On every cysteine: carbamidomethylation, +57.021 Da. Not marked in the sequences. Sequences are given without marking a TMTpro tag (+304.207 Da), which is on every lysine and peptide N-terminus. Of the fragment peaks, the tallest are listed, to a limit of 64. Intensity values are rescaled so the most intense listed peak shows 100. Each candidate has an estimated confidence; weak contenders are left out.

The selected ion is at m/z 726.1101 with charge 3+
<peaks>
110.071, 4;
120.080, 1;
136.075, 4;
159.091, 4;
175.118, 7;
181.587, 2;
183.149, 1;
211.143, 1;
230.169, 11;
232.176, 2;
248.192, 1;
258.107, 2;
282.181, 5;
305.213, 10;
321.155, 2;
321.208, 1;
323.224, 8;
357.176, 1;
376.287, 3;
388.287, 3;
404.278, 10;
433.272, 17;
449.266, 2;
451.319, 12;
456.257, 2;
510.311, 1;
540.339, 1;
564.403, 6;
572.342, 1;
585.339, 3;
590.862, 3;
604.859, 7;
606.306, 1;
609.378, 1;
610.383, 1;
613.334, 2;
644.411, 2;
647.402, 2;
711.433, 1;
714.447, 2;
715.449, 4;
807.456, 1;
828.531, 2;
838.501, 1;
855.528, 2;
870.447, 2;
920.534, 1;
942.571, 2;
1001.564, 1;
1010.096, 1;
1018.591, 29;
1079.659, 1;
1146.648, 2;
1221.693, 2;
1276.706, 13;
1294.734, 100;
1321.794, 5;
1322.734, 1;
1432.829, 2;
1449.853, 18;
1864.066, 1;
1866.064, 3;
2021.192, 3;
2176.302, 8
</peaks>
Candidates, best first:
- VKENELQYLK - 0.99
Mods: only the fixed ones
Elemental formula: C81[13C]21H169N17[15N]6O27
Theoretical neutral mass: 2175.3085 Da
Backbone bonds with an ion: 7 of 9
Precursor neutral mass: 2175.308 Da
Peak identities:
mz,ion
136.075,Imm-Y
305.213,tag ion
357.176,internal NEL
376.287,a1
404.278,b1
451.319,y1
540.339,b4(2+)
564.403,y2
604.859,b5(2+)
838.501,y4-NH3
855.528,y4
1079.659,b4
1321.794,b6
1322.734,y8-H2O
1432.829,b7-NH3
1449.853,b7
2176.302,precursor

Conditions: Material from Mus musculus was analysed. Experimental condition: material: chondrocytes; extract: total protein (unenriched); fraction: 11. Proteins were subjected to digestion with trypsin. The mass spectrometer was Orbitrap Fusion Lumos.